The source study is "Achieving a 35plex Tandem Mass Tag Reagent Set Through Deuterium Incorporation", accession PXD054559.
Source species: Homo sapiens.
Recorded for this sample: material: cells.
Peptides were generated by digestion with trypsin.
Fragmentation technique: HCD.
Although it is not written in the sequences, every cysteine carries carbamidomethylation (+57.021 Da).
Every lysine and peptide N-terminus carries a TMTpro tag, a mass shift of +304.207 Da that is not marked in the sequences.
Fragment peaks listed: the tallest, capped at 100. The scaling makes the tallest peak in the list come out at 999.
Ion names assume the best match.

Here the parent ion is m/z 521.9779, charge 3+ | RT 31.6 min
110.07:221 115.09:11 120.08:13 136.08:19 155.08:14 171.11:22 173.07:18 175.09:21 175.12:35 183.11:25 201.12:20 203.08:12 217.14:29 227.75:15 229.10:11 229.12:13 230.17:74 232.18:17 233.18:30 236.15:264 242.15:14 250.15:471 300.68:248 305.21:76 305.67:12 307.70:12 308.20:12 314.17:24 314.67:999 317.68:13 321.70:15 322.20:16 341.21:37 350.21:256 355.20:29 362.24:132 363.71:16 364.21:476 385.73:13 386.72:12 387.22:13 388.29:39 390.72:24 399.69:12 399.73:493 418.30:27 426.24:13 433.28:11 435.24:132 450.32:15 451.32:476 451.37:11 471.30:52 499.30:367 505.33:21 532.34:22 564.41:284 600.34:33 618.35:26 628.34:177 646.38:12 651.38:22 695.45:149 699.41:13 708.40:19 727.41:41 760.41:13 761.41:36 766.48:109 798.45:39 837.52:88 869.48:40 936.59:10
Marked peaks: y1 +K (451.32), y2 +L (564.41), y3 +M (695.45), y4 +A (766.48), y5 +A (837.52), y6 +V (936.59), b1 +G (362.24), b2 +H (499.30), b2^2 (250.15), b3 +E (628.34), b3^2 (314.67), b4 +V (727.41), b4^2 (364.21), b5 +A (798.45), b5^2 (399.73), b6 +A (869.48), b6^2 (435.24), b3-18^2 (305.67), b4-18^2 (355.20), b5-18^2 (390.72), b6-18^2 (426.24), a2 (471.30), a3 (600.34), a4 (699.41), internal VA (171.11), internal AM-28 (175.09), internal EV-28 (201.12), internal AM (203.08), internal EV (229.12), internal VAA (242.15), immonium H (110.07), cleaved tag (305.21)
Plausible peptides:
1) GHEVAAMLK (0.99)
Modified residues: only the fixed ones
Chemical formula: C57[13C]14H120N14[15N]4O18S
Calculated mass: 1562.9100 Da
Precursor error: +1.2 ppm
Intensity explained: 77%
Bonds covered: 8 of 8
Source protein: Dyslexia-associated protein KIAA0319-like protein (KIAA0319L, Q8IZA0)
Protein positions: 856-864
Order not fixed by the main ion series: none